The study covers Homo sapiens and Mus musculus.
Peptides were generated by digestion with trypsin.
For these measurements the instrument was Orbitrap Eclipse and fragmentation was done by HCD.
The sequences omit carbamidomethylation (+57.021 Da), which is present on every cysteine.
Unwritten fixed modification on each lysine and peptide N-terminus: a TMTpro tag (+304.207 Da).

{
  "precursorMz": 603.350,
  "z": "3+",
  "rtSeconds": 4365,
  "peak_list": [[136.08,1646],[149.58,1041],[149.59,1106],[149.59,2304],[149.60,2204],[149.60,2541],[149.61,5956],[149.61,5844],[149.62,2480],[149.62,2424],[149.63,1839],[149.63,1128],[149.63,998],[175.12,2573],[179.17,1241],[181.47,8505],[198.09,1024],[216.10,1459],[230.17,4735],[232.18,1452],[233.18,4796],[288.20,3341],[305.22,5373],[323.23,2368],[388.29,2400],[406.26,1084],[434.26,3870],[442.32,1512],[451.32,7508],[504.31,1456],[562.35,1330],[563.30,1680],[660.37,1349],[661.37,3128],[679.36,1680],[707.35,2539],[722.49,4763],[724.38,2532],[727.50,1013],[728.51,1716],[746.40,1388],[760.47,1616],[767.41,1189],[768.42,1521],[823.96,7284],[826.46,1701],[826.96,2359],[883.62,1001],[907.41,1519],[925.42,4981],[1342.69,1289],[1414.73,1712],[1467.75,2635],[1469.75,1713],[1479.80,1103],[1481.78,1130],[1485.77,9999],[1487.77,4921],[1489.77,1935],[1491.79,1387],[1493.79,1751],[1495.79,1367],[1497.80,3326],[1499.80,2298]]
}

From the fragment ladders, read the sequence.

Precursor: m/z 603.350; charge: 3+; neutral mass: 1807.028 Da.

With a proton (1.007) as the starting point, the b ladder from the N-terminus reads:
b1 434.26: +433.25 = E with the terminal +304.21
b2 563.30: +129.04 = E
b4 707.35: +144.05 = maybe G + S; order not shown
b ion 925.42: +218.07 = maybe A + M(+15.99), or M + S; order not shown
Spacing between the final b ion and MH+ minus water: 864.60 = perhaps K(+304.21) + K(+304.21)

Reading, N- to C-terminus: EE[144.05][218.07][864.60] (unresolved stretches are given as masses).

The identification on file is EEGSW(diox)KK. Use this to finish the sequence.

GS weighs 144.053, for the gap of 144.05.
W(diox) weighs 218.069, for the gap of 218.07.
K(tmtpro)K(tmtpro) weighs 864.604, for the gap of 864.60.
The peptide's calculated mass is 1807.030 Da.

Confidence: good, 90%
Fragment annotation: {"451.32": "y1", "305.22": "intact tag", "925.42": "b5", "434.26": "b1", "707.35": "b4", "563.30": "b2", "679.36": "b6^2", "907.41": "b5-H2O", "442.32": "y2^2", "406.26": "a1", "883.62": "y2"}